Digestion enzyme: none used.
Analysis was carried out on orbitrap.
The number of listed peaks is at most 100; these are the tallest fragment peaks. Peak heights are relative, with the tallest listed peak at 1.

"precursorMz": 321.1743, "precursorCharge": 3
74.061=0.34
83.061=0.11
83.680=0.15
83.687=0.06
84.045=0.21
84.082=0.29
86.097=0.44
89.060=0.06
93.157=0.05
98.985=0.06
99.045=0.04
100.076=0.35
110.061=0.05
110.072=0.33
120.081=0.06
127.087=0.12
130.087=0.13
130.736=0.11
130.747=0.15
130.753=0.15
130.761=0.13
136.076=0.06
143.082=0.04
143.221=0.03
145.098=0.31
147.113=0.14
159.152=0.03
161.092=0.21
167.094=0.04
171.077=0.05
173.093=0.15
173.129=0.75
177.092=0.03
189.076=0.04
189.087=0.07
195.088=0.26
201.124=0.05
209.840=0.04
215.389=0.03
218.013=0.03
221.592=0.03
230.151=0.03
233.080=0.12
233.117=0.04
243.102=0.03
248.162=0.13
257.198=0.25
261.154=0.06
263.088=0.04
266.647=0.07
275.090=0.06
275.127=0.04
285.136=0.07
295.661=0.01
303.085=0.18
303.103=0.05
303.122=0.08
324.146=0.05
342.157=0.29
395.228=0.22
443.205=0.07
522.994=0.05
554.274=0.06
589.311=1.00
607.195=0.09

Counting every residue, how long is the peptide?
Number of residues: 9.

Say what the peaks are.
y1 +K = 147.113; y1^2 = 74.061; y2 +T = 248.162; y3 +F = 395.228; y4^2 +H = 266.647; y5 +G = 589.311; b2 +AT = 173.093; y1-NH3 = 130.087; y2-H2O = 230.151; a2 = 145.098; internal GHF = 342.157; internal GHFT = 443.205; imm K-NH3 = 84.082; imm L/I = 86.097; imm H = 110.072; imm F = 120.081

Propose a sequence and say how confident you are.
ATSLGHFTK (prob. 99%)

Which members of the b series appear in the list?
b2.

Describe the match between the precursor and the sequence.
That is an error of -1.9 ppm, since the calculated m/z is 321.1749.